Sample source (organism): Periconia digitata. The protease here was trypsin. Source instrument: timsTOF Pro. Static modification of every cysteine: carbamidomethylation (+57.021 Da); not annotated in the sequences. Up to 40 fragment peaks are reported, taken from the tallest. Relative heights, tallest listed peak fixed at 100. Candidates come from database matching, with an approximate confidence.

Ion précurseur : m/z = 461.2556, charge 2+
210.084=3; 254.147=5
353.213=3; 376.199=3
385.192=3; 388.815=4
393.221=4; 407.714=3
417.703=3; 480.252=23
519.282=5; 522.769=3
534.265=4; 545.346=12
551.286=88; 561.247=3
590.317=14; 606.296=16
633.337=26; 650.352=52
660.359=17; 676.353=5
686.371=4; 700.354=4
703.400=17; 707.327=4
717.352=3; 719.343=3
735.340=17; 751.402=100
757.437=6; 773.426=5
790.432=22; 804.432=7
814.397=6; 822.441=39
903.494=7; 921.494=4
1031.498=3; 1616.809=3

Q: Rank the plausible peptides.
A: VATVASAFR
Match confidence: 99%

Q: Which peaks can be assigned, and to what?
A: 393.22 = y3 | 480.25 = y4 | 551.29 = y5 | 650.35 = y6 | 751.40 = y7 | 822.44 = y8 | 376.20 = y3-NH3 | 534.27 = y5-NH3 | 633.34 = y6-NH3 | 804.43 = y8-H2O | 254.15 = b3-H2O | 353.21 = b4-H2O

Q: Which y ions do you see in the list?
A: y3, y4, y5, y6, y7 and y8.